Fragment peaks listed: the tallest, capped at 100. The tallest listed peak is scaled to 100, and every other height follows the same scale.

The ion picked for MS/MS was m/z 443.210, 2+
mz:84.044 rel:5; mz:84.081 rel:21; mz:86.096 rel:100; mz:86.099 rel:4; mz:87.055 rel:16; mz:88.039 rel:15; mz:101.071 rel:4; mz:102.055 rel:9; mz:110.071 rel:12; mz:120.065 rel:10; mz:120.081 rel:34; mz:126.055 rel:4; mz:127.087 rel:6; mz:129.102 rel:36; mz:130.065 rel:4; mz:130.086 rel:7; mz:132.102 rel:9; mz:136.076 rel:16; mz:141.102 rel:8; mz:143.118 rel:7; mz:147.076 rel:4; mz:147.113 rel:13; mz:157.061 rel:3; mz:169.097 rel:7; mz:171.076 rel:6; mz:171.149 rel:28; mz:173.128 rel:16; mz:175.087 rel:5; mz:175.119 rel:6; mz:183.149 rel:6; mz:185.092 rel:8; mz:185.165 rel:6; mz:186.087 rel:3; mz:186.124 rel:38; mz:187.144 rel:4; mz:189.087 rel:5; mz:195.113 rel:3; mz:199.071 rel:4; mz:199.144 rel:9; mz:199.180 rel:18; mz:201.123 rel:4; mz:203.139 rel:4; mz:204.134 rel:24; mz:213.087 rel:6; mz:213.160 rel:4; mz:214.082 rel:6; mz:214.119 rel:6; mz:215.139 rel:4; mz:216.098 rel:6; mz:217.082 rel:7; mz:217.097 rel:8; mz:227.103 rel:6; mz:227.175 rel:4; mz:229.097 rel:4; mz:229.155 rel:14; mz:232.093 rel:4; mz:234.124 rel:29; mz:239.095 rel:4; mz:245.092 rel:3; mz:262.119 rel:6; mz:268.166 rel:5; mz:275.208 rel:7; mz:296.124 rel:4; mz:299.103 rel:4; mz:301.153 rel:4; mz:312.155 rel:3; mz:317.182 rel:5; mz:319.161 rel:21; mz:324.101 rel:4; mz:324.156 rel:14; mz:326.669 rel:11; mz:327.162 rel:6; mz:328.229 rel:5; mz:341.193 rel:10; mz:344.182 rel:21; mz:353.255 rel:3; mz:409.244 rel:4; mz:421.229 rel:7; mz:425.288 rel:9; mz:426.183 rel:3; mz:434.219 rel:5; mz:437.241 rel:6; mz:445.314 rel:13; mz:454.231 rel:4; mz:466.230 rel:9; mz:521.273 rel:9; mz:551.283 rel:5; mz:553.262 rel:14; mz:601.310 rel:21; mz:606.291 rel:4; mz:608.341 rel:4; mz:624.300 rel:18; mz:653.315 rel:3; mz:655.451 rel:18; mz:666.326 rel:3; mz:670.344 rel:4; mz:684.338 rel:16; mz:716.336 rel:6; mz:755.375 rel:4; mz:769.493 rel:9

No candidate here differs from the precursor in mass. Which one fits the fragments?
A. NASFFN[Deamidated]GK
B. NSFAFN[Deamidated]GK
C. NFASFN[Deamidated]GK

(C)
In terms of matched b and y ions, the counts are 5 for A, 5 for B and 7 for C.

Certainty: 0.99
Peak identities: 84.081 [imm(K-NH3)]; 87.055 [a1+]; 120.081 [imm(F)]; 129.102 [y1-H2O+]; 130.086 [y1-NH3+]; 147.113 [y1+]; 186.124 [y2-H2O+]; 204.134 [y2+]; 234.124 [a2+]; 245.092 [b2-NH3+]; 262.119 [b2+]; 301.153 [y3-H2O+]; 319.161 [y3+]; 466.230 [y4+]; 553.262 [y5+]; 606.291 [y6-H2O+]; 624.300 [y6+]